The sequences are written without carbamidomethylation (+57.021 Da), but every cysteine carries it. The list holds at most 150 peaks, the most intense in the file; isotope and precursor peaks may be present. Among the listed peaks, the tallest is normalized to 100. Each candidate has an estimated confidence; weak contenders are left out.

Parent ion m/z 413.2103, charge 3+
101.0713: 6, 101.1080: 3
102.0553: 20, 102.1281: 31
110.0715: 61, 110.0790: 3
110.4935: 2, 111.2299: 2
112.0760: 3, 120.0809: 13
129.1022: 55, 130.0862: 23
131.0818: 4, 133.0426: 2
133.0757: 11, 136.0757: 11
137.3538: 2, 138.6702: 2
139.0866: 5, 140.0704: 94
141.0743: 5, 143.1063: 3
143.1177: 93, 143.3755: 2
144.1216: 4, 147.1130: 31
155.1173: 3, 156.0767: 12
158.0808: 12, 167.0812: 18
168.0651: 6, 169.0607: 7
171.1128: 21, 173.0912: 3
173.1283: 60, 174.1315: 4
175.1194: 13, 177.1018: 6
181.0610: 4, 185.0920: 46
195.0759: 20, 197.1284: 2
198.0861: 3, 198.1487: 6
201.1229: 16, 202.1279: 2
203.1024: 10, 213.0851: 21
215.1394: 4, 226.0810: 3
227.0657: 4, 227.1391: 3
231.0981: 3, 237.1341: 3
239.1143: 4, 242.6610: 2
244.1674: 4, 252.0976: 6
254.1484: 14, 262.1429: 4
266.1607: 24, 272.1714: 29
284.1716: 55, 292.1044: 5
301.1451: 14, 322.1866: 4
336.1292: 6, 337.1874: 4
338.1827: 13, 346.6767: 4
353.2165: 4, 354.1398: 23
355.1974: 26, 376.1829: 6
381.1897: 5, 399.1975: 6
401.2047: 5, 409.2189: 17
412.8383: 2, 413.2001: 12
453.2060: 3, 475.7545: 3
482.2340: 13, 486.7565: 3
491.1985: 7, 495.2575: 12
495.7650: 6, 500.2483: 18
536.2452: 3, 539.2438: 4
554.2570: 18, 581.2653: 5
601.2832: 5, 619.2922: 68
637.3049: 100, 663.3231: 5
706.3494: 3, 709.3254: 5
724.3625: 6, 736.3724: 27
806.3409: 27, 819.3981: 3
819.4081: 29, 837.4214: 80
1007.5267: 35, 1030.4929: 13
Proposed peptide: ETGITVHTDHK
Confidence in the match: very high, 99%
Lower-ranked matches: none close
Molecular formula: C52H84N16O19; Monoisotopic mass: 1236.6099 Da; Error: -0.6 ppm; Cleavages seen: 9 of 10; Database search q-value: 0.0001; Source protein: D-3-phosphoglycerate dehydrogenase (phgdh, F1QEY8); Position in protein: 400-410; Species: Danio rerio; Order not fixed by the main ion series: E1-T2
Annotated peaks: {"101.1080": "imm. K", "102.0553": "a1", "110.0715": "imm. H", "129.1022": "y1-H2O", "130.0862": "y1-NH3", "147.1130": "y1", "203.1024": "a2", "213.0851": "b2-H2O", "231.0981": "b2", "266.1607": "y2-H2O", "284.1716": "y2", "336.1292": "internal HTD-H2O", "338.1827": "internal TVH", "354.1398": "internal HTD", "381.1897": "y3-H2O", "399.1975": "y3", "401.2047": "b4", "453.2060": "internal VHTD", "475.7545": "y8++", "482.2340": "y4-H2O", "491.1985": "internal HTDH", "495.2575": "y9-H2O++", "500.2483": "y4", "619.2922": "y5-H2O", "637.3049": "y5", "736.3724": "y6", "819.4081": "y7-H2O", "837.4214": "y7", "1007.5267": "y9"}

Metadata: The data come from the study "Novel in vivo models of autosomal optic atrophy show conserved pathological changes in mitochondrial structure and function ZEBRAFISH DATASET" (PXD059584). This sample is of Danio rerio origin. Sample conditions: material: larval heads. Peptides were produced with trypsin as the protease. Instrument for these spectra: Q Exactive. Peaks come from MaxQuant's processed lists, in which most multiply charged fragments are given as 1+.